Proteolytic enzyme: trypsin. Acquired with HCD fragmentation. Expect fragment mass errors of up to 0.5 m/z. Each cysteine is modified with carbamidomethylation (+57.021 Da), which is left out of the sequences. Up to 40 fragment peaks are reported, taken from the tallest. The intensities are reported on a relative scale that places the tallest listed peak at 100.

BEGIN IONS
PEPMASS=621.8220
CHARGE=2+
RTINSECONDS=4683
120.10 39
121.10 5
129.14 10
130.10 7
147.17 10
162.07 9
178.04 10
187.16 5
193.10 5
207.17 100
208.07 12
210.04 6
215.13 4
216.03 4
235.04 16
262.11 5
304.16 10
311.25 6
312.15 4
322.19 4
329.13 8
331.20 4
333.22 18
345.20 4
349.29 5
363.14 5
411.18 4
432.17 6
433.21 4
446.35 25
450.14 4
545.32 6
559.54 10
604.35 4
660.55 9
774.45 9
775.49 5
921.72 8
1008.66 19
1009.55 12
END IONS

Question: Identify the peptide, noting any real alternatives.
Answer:
- SFSFNTLLGEK (very strong)

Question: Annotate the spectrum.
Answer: immonium F at 120.10, y1-H2O at 129.14, y1 at 147.17, a2 at 207.17, b2 at 235.04, b3-H2O at 304.16, b3 at 322.19, y3 at 333.22, y4 at 446.35, y5 at 559.54, y6 at 660.55, y7 at 774.45, y7 isotope at 775.49, y8 at 921.72, y9 at 1008.66, y9 isotope at 1009.55

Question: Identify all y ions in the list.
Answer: y1, y3, y4, y5, y6, y7, y8 and y9.